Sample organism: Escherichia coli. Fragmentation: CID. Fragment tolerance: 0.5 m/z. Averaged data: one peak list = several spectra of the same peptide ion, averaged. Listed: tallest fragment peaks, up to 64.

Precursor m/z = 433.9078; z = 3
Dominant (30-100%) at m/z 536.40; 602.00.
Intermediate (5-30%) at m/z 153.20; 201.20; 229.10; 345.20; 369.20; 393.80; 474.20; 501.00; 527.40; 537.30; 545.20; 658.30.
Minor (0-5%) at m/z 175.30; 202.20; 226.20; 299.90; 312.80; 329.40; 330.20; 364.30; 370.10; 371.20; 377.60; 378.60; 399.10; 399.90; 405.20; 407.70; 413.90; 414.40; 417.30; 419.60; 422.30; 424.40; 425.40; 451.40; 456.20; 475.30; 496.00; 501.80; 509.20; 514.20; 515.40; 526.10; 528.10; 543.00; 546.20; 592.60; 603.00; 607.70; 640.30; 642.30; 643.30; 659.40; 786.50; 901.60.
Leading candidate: PMAVDKLAEGIR 99%
PTMs: none
Formula: C56H98N16O17S
Cleavages seen: 9 of 11
Protein match: Transaldolase B (talB, P0A870)
Location: 289-300
Organism: Escherichia coli
Labelled peaks: 536.40 y10++, 602.00 y11++, 545.20 y5+, 474.20 y4+, 501.00 y9++, 345.20 y3+, 658.30 y6+, 229.10 b2+, 393.80 y7++, 369.20 b7-H2O++, 642.30 b6+, 546.20 y5+ M+1, 451.40 y8++, 413.90 b8++, 514.20 b5+, 399.10 b4+, 659.40 y6+ M+1, 475.30 y4+ M+1, 643.30 b6+ M+1